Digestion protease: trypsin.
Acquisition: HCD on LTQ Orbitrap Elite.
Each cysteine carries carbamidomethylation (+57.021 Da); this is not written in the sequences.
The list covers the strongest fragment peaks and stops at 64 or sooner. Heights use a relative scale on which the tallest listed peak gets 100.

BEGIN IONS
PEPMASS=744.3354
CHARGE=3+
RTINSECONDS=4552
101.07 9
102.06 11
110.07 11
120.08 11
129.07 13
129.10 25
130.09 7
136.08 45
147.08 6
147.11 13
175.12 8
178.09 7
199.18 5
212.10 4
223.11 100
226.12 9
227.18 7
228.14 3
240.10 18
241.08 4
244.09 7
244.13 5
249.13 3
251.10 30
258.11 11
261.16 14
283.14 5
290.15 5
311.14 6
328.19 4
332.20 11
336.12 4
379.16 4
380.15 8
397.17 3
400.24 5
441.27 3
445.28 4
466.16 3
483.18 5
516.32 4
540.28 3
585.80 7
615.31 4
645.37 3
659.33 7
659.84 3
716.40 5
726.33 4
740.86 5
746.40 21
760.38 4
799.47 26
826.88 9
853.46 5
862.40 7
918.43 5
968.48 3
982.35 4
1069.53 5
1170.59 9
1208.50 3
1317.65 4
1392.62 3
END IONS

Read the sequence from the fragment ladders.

The precursor m/z of 744.3354 at charge 3+ translates to a neutral mass of 2229.984 Da.

y ions, from the C-terminus, starting at water plus a proton (19.018):
y1 147.11: +128.09 = K
y2 261.16: +114.05 = N
y3 332.20: +71.04 = A
y4 445.28: +113.08 = L/I
y5 516.32: +71.04 = A
y6 645.37: +129.05 = E
y7 716.40: +71.03 = A
y8 853.46: +137.06 = H
y9 968.48: +115.02 = D
y10 1069.53: +101.05 = T
y11 1170.59: +101.06 = T
y12 1317.65: +147.06 = F
The gap from the last y ion to the whole peptide (MH+) is 913.34, which corresponds to residues left unassigned

With a proton (1.007) as the starting point, the b ladder from the N-terminus reads:
b2 251.10: +250.09 = possibly S + Y (order not shown)
b3 380.15: +129.05 = E

Across the two ladders, b 380.15 to the complement of y 1317.65: 534.20 = residues left unassigned

Result: [250.09]E[534.20]FTTDHAEALANK, incomplete where a mass is shown. I and L are not distinguished.

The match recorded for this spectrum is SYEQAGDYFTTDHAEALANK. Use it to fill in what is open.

SY weighs 250.095, for the gap of 250.09.
QAGDY weighs 534.207, for the gap of 534.20.
Its calculated mass is 2229.981 Da, and the precursor gives 2229.984.

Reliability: 0.99
Peak labels: imm Q (101.07) | imm E (102.06) | imm H (110.07) | imm F (120.08) | int(AG) (129.07) | y1-H2O+ (129.10) | y1-NH3+ (130.09) | imm Y (136.08) | y1+ (147.11) | a2+ (223.11) | int(EQ-H2O) (240.10) | int(AGD) (244.09) | y2-NH3+ (244.13) | int(FT) (249.13) | b2+ (251.10) | int(EQ) (258.11) | y2+ (261.16) | int(YF-CO) (283.14) | int(YF) (311.14) | y3+ (332.20) | int(GDY) (336.12) | b3+ (380.15) | y4+ (445.28) | y5+ (516.32) | y11++ (585.80) | y6+ (645.37) | y12++ (659.33) | y7+ (716.40) | y13++ (740.86) | y15++ (826.88) | y8+ (853.46) | y16++ (862.40) | y9+ (968.48) | y10+ (1069.53) | y11+ (1170.59) | y12+ (1317.65)